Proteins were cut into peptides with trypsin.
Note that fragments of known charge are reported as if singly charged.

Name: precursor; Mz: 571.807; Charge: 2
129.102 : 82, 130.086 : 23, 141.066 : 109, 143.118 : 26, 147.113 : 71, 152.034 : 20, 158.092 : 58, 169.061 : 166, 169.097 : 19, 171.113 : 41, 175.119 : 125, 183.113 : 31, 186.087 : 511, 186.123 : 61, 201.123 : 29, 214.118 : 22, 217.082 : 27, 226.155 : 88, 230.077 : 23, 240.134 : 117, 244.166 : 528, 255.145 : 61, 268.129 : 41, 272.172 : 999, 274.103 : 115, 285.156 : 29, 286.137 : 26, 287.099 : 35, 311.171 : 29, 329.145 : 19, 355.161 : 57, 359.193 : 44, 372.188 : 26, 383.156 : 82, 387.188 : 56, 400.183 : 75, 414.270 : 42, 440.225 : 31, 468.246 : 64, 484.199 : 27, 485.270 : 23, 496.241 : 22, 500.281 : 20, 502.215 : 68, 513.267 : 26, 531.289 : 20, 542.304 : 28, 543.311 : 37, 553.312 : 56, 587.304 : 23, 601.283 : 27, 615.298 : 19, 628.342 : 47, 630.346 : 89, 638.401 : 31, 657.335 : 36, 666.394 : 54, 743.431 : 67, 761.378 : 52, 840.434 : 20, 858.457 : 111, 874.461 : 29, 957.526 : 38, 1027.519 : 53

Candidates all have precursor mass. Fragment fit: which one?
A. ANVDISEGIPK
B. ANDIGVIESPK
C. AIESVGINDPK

Candidate A: ANVDISEGIPK.

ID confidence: 99%
Peaks accounted for: 244.166 -> y2 | 186.087 -> b2 | 169.061 -> b2-17 | 274.103 -> int SEG | 858.457 -> y8 | 630.346 -> y6 | 226.155 -> y2-18 | 383.156 -> b4-17 | 129.102 -> y1-18 | 400.183 -> b4 | 147.113 -> y1 | 743.431 -> y7 | 186.123 -> int NV-28 | 158.092 -> a2 | 387.188 -> int ISEG | 414.270 -> y4 | 171.113 -> int GI | 268.129 -> b3-17 | 957.526 -> y9 | 543.311 -> y5 | 183.113 -> int IS-18 | 201.123 -> int IS | 285.156 -> b3 | 217.082 -> int SE | 143.118 -> int GI-28 | 513.267 -> b5 | 372.188 -> a4 | 485.270 -> a5 | 130.086 -> y1-17 | 214.118 -> int NV | 496.241 -> b5-17 | 329.145 -> int NVD